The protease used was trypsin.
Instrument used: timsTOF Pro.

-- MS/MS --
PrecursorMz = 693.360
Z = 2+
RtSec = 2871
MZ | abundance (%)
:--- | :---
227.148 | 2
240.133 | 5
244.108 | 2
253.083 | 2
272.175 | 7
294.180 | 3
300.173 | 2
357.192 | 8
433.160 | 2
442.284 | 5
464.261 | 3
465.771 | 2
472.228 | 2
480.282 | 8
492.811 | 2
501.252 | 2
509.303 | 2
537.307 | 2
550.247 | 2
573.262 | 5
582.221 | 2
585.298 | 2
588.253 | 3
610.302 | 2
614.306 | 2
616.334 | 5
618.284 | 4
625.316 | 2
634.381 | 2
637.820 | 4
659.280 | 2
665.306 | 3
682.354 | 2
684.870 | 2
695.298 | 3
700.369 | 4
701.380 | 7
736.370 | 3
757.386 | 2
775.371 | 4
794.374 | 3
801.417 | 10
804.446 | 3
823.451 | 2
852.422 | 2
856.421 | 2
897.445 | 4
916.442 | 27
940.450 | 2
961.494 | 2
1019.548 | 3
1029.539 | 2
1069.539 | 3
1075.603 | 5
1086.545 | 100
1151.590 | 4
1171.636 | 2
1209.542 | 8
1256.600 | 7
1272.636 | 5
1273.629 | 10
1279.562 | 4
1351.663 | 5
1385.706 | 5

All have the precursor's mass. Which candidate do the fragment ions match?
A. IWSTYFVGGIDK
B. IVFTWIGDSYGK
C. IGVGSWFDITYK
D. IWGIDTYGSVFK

Choice D (IWGIDTYGSVFK). Matched b and y ions by option: 4 for A, 1 for B, 1 for C and 12 for D.

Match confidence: 0.99
Marked peaks: 244.11 (int. WG) | 272.18 (a2) | 294.18 (y2) | 300.17 (b2) | 357.19 (b3) | 480.28 (y4) | 537.31 (y5) | 585.30 (b5) | 682.35 (y6-H2O) | 700.37 (y6) | 801.42 (y7) | 916.44 (y8) | 1029.54 (y9) | 1069.54 (y10-NH3) | 1086.55 (y10) | 1272.64 (y11) | 1385.71 (p)